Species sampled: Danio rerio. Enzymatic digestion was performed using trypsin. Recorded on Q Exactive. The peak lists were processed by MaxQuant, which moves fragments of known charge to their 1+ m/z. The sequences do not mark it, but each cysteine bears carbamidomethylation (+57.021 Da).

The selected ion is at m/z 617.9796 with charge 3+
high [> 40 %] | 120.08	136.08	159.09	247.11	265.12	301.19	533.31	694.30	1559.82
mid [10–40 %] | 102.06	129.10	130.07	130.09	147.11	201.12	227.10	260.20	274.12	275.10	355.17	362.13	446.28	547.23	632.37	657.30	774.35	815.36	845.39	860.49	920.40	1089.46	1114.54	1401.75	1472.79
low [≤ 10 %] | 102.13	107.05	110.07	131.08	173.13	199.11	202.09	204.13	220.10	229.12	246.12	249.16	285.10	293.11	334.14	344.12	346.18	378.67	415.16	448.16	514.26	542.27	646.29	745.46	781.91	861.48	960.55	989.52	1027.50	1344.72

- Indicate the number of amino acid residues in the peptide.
  It contains 16 residues.

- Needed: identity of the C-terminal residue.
  Lysine [K].

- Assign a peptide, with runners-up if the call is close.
  EYSAGRQAEDIVSWLK
Probability: 99%

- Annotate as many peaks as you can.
  m/z 147.11: y1
m/z 260.20: y2
m/z 446.28: y3
m/z 533.31: y4
m/z 632.37: y5
m/z 745.46: y6
m/z 860.49: y7
m/z 989.52: y8
m/z 1344.72: y11
m/z 1401.75: y12
m/z 1472.79: y13
m/z 1559.82: y14
m/z 293.11: b2
m/z 129.10: y1-H2O
m/z 130.09: y1-NH3
m/z 275.10: b2-H2O
m/z 362.13: b3-H2O
m/z 646.29: b6-H2O
m/z 774.35: b7-H2O
m/z 845.39: b8-H2O
m/z 1089.46: b10-H2O
m/z 102.06: a1
m/z 265.12: a2
m/z 201.12: int(DI-CO)
m/z 229.12: int(DI)
m/z 246.12: int(SW-CO)
m/z 274.12: int(SW)
m/z 136.08: imm(Y)
m/z 159.09: imm(W)

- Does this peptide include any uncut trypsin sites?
  1 altogether: after R6.

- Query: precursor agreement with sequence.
  Compared with the calculated m/z (617.9794), the error amounts to +0.4 ppm.

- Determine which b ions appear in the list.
  b2.

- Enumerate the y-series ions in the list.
  y1, y2, y3, y4, y5, y6, y7, y8, y11, y12, y13 and y14.